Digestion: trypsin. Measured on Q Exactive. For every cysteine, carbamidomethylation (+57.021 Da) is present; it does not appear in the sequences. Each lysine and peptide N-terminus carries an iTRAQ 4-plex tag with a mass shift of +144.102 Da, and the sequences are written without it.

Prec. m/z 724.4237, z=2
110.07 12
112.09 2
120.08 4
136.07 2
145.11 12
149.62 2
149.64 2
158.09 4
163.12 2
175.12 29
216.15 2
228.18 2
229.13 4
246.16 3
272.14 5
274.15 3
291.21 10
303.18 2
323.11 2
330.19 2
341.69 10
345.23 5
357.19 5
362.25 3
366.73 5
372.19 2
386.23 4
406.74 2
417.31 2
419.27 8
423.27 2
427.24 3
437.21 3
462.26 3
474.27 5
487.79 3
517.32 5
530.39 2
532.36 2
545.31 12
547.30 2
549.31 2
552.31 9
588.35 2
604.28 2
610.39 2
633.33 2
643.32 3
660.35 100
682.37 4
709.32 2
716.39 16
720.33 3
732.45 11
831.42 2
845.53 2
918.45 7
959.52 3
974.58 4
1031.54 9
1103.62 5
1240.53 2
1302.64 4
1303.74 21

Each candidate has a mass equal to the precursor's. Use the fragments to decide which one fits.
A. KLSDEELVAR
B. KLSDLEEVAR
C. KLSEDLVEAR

Best fit: B

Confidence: 99%
Peak labels: R-NH3 immonium (112.09), tag ion (145.11), y1-NH3 (158.09), y1 (175.12), y2-NH3 (229.13), y2 (246.16), y3 (345.23), b1 (417.31), b5(2+) (423.27), y4 (474.27), b6(2+) (487.79), b2 (530.39), b7(2+) (552.31), y6 (716.39), b4 (732.45), y7 (831.42), b5 (845.53), y8 (918.45), b6 (974.58), y9 (1031.54), b7 (1103.62)